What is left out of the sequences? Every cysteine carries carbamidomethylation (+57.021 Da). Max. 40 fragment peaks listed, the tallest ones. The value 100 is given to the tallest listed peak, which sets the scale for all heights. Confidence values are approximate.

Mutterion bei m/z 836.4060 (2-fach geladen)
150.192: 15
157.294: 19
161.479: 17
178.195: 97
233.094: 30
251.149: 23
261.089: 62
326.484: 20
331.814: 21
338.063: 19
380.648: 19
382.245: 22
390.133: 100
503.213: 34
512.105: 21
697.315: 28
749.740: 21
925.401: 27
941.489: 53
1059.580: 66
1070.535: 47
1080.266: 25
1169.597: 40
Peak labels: 382.245: y3 +HIL, 941.489: y9, 1070.535: y10 +E, 1169.597: y11 +V, 261.089: b2 +ME, 390.133: b3 +E, 503.213: b4 +I, 233.094: a2, 251.149: int(LH)
Best match: MEEIVEGCTGALHIL (confidence 0.90)
Mods: only the fixed ones | Monoisotopic mass: 1670.8008 Da | Share of listed intensity explained: 50% | Backbone bonds with an ion: 6 of 14 | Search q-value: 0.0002 | Peptide ends: one end was not made by the enzyme

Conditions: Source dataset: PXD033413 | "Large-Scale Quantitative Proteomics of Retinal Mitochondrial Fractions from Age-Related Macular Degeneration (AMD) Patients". The origin of the sample is Homo sapiens. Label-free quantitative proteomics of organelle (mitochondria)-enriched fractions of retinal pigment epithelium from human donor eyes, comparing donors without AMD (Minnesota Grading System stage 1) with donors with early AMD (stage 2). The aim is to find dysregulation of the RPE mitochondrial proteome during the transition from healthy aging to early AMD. Sample conditions: material: retinal pigment epithelium, organelle-enriched fraction; clinical group: early AMD (Minnesota Grading System stage 2). The proteins were cleaved with trypsin. Instrument of acquisition: Orbitrap Fusion Lumos.